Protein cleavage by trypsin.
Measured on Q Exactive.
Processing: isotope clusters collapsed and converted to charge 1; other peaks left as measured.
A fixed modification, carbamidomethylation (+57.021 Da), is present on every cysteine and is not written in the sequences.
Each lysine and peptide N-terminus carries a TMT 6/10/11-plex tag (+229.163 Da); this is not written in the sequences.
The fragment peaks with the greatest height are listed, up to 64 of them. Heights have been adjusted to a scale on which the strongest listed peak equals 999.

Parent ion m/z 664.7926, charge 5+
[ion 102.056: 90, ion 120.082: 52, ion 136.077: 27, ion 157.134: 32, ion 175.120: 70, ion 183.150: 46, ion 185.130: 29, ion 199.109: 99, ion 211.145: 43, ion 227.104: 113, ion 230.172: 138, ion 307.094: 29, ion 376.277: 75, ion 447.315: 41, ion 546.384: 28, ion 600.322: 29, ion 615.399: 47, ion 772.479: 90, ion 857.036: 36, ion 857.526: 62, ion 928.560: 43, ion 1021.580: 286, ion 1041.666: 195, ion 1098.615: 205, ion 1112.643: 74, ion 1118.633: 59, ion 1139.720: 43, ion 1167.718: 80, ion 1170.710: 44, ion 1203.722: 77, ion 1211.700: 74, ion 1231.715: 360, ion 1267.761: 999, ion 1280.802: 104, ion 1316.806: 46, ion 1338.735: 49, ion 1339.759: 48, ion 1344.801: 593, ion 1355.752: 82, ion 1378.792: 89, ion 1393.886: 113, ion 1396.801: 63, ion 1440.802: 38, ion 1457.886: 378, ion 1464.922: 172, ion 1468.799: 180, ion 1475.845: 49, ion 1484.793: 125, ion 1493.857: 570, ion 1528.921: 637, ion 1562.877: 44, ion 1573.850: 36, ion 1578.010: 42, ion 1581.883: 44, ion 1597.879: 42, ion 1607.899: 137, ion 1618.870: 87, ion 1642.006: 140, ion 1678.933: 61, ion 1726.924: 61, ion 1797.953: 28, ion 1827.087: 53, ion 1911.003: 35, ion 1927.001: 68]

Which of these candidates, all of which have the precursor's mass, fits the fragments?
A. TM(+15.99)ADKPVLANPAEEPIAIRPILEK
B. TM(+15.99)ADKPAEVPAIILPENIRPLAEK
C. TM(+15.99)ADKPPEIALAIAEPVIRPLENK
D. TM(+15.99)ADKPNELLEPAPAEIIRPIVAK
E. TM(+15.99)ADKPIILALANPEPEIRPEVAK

Candidate E, TM(+15.99)ADKPIILALANPEPEIRPEVAK. The matched b and y ions number 3 for A, 3 for B, 3 for C, 5 for D and 19 for E.

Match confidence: near certain
Assignments: [(1267.761, "y9"), (1528.921, "b10"), (1344.801, "b8"), (1493.857, "y11"), (1457.886, "b9"), (1231.715, "b7"), (1021.580, "b5"), (1041.666, "y7"), (1464.922, "b10-CH4SO"), (1642.006, "b11"), (230.172, "tag ion"), (1607.899, "y12"), (227.104, "internal PE"), (1393.886, "b9-CH4SO"), (1280.802, "b8-CH4SO"), (199.109, "internal PE-CO"), (102.056, "Imm-E"), (772.479, "y5"), (1378.792, "y10-H2O"), (1167.718, "b7-CH4SO"), (1203.722, "a7"), (376.277, "y1"), (1396.801, "y10"), (1678.933, "y13"), (1118.633, "b6"), (1827.087, "b13"), (1475.845, "y11-H2O"), (183.150, "internal PI-CO"), (1316.806, "a8"), (1170.710, "y8"), (211.145, "internal PI"), (1578.010, "b11-CH4SO"), (447.315, "y2"), (157.134, "internal LA-CO"), (185.130, "internal LA"), (600.322, "b4-CH4SO"), (546.384, "y3")]